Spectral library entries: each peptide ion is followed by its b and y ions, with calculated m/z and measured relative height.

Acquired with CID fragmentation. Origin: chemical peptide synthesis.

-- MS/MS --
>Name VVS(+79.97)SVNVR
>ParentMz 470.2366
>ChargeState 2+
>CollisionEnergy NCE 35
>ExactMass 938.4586
175.119 | 13 <y1>
199.144 | 37 <b2>
244.153 | 3 <y4^2+>
274.187 | 7 <y2>
366.142 | 10 <b3>
371.168 | 4 <y6^2+>
388.230 | 21 <y3>
420.702 | 46 <y7^2+>
453.174 | 9 <b4>
487.299 | 9 <y4>
552.243 | 4 <b5>
574.331 | 17 <y5>
666.286 | 4 <b6>
741.329 | 100 <y6>
765.354 | 7 <b7>
840.398 | 3 <y7>

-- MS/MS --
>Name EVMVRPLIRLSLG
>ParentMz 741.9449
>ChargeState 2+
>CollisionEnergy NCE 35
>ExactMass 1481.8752
229.118 | 3 <b2>
360.159 | 5 <b3>
389.239 | 1 <y4>
413.236 | 3 <b7^2+>
434.784 | 3 <y8^2+>
459.227 | 3 <b4>
469.778 | 2 <b8^2+>
512.835 | 4 <y9^2+>
545.341 | 7 <y5>
547.829 | 27 <b9^2+>
562.369 | 6 <y10^2+>
604.371 | 4 <b10^2+>
615.328 | 23 <b5>
627.889 | 13 <y11^2+>
647.887 | 11 <b11^2+>
658.425 | 6 <y6>
677.424 | 90 <y12^2+>
704.429 | 16 <b12^2+>
712.381 | 5 <b6>
771.509 | 2 <y7>
825.465 | 5 <b7>
868.561 | 100 <y8>
938.549 | 11 <b8>
1024.663 | 2 <y9>
1123.731 | 1 <y10>
1254.771 | 1 <y11>

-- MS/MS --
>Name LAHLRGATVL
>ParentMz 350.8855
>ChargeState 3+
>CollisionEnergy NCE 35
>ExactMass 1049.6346
132.102 | 8 <y1>
410.743 | 4 <b8^2+>
433.764 | 4 <y8^2+>
460.277 | 100 <y5>
469.283 | 5 <y9^2+>

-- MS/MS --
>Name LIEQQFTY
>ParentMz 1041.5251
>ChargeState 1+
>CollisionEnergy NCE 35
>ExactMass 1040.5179
356.218 | 3 <b3>
430.197 | 2 <y3>
484.277 | 9 <b4>
558.256 | 13 <y4>
612.335 | 42 <b5>
686.314 | 14 <y5>
759.404 | 93 <b6>
815.357 | 20 <y6>
860.451 | 100 <b7>

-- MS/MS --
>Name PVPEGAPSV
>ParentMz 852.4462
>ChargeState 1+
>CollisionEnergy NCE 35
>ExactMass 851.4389
302.171 | 6 <y3>
423.224 | 4 <b4>
480.245 | 1 <b5>
551.282 | 46 <b6>
648.335 | 2 <b7>
656.325 | 100 <y7>
735.367 | 4 <b8>

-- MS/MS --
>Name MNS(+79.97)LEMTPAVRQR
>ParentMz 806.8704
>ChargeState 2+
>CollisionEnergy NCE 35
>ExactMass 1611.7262
246.091 | 2 <b2>
303.178 | 4 <y2>
363.722 | 19 <y6^2+>
413.089 | 1 <b3>
414.246 | 5 <y7^2+>
459.279 | 12 <y3>
479.766 | 39 <y8^2+>
526.173 | 4 <b4>
544.287 | 56 <y9^2+>
558.347 | 7 <y4>
600.830 | 99 <y10^2+>
629.384 | 3 <y5>
655.216 | 9 <b5>
684.329 | 44 <y11^2+>
719.815 | 1 <b12^2+>
726.437 | 100 <y6>
741.350 | 17 <y12^2+>
786.256 | 6 <b6>
827.485 | 42 <y7>
887.304 | 3 <b7>
958.525 | 22 <y8>
1087.568 | 3 <y9>
1154.462 | 2 <b10>
1310.563 | 3 <b11>
1367.650 | 2 <y11>
1438.622 | 6 <b12>

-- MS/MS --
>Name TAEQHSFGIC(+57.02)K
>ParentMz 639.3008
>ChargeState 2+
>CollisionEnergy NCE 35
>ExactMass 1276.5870
284.130 | 2 <b5^2+>
302.135 | 10 <b3>
307.143 | 52 <y2>
420.228 | 8 <y3>
424.708 | 11 <y7^2+>
429.691 | 2 <b8^2+>
430.193 | 12 <b4>
477.249 | 44 <y4>
488.737 | 18 <y8^2+>
553.258 | 66 <y9^2+>
566.248 | 3 <b10^2+>
567.252 | 43 <b5>
588.777 | 31 <y10^2+>
624.317 | 46 <y5>
654.284 | 18 <b6>
711.349 | 100 <y6>
801.353 | 21 <b7>
848.408 | 98 <y7>
858.374 | 11 <b8>
971.458 | 68 <b9>
976.467 | 31 <y8>
1105.510 | 16 <y9>
1131.489 | 22 <b10>

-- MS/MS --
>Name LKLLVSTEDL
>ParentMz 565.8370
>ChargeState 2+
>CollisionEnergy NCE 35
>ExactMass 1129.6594
242.186 | 13 <b2>
247.129 | 8 <y2>
284.215 | 1 <b5^2+>
355.270 | 11 <b3>
376.171 | 12 <y3>
378.255 | 2 <b7^2+>
442.776 | 9 <b8^2+>
468.354 | 30 <b4>
477.219 | 17 <y4>
500.290 | 100 <b9^2+>
509.295 | 23 <y9^2+>
654.455 | 16 <b6>
663.320 | 36 <y6>
755.503 | 13 <b7>
776.404 | 7 <y7>
884.545 | 16 <b8>
889.488 | 22 <y8>
999.572 | 30 <b9>
1017.583 | 7 <y9>

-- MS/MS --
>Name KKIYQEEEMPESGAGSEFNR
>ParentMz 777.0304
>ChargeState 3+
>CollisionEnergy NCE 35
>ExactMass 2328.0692
257.197 | 2 <b2>
289.162 | 2 <y2>
355.167 | 1 <y6^2+>
370.281 | 7 <b3>
419.196 | 2 <y8^2+>
436.230 | 15 <y3>
460.248 | 2 <b7^2+>
462.712 | 3 <y9^2+>
524.769 | 5 <b8^2+>
527.233 | 2 <y10^2+>
533.345 | 8 <b4>
565.273 | 15 <y4>
575.760 | 97 <y11^2+>
590.289 | 40 <b9^2+>
638.816 | 12 <b10^2+>
641.280 | 18 <y12^2+>
652.305 | 27 <y5>
661.403 | 10 <b5>
703.337 | 53 <b11^2+>
705.801 | 4 <y13^2+>
709.326 | 97 <y6>
746.853 | 63 <b12^2+>
770.323 | 2 <y14^2+>
780.363 | 4 <y7>
790.446 | 7 <b6>
810.882 | 74 <b14^2+>
834.844 | 2 <y15^2+>
837.385 | 72 <y8>
839.393 | 30 <b15^2+>
882.909 | 8 <b16^2+>
898.873 | 2 <y16^2+>
919.488 | 12 <b7>
924.417 | 83 <y9>
947.430 | 17 <b17^2+>
980.405 | 6 <y17^2+>
1020.965 | 4 <b18^2+>
1036.947 | 4 <y18^2+>
1048.531 | 21 <b8>
1053.460 | 21 <y10>
1077.986 | 3 <b19^2+>
1100.994 | 5 <y19^2+>
1150.512 | 71 <y11>
1179.571 | 100 <b9>
1281.553 | 4 <y12>
1405.667 | 4 <b11>
1410.595 | 1 <y13>
1492.699 | 1 <b12>

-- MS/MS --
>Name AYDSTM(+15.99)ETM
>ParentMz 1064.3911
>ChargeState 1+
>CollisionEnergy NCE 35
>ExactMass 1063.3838
350.135 | 1 <b3>
437.167 | 4 <b4>
527.184 | 17 <y4>
538.214 | 5 <b5>
628.232 | 13 <y5>
685.250 | 21 <b6>
715.264 | 15 <y6>
814.292 | 63 <b7>
830.291 | 15 <y7>
915.340 | 100 <b8>
993.354 | 2 <y8>

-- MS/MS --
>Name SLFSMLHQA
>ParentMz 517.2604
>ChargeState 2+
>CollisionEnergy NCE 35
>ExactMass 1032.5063
201.123 | 22 <b2>
218.114 | 7 <y2>
234.632 | 2 <y4^2+>
300.152 | 4 <y5^2+>
348.192 | 15 <b3>
355.172 | 24 <y3>
408.707 | 4 <b7^2+>
417.202 | 43 <y7^2+>
435.224 | 11 <b4>
468.257 | 43 <y4>
472.737 | 100 <b8^2+>
473.744 | 72 <y8^2+>
566.264 | 11 <b5>
599.297 | 9 <y5>
679.348 | 11 <b6>
686.329 | 33 <y6>
816.407 | 20 <b7>
833.397 | 72 <y7>
944.466 | 4 <b8>

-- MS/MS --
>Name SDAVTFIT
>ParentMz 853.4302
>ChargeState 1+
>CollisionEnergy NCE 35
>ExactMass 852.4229
373.172 | 1 <b4>
474.219 | 3 <b5>
481.266 | 5 <y4>
580.334 | 1 <y5>
621.288 | 33 <b6>
651.371 | 2 <y6>
734.372 | 100 <b7>

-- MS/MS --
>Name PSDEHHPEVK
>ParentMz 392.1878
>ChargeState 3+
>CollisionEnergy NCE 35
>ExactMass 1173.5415
147.113 | 11 <y1>
185.092 | 16 <b2>
236.642 | 5 <y4^2+>
246.181 | 39 <y2>
283.614 | 3 <b5^2+>
300.119 | 11 <b3>
305.171 | 23 <y5^2+>
352.143 | 28 <b6^2+>
373.701 | 100 <y6^2+>
375.224 | 19 <y3>
400.670 | 5 <b7^2+>
429.162 | 12 <b4>
438.222 | 23 <y7^2+>
465.191 | 88 <b8^2+>
472.277 | 41 <y4>
495.736 | 30 <y8^2+>
514.725 | 44 <b9^2+>
539.252 | 56 <y9^2+>
566.221 | 12 <b5>
609.336 | 5 <y5>
703.279 | 6 <b6>
746.394 | 3 <y6>

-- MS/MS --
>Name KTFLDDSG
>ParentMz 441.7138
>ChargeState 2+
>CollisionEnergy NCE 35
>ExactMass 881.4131
163.071 | 16 <y2>
230.150 | 18 <b2>
278.098 | 19 <y3>
360.682 | 1 <b6^2+>
377.218 | 22 <b3>
393.125 | 37 <y4>
404.198 | 97 <b7^2+>
490.302 | 100 <b4>
506.209 | 21 <y5>
605.329 | 51 <b5>
653.278 | 17 <y6>
720.356 | 39 <b6>
807.388 | 40 <b7>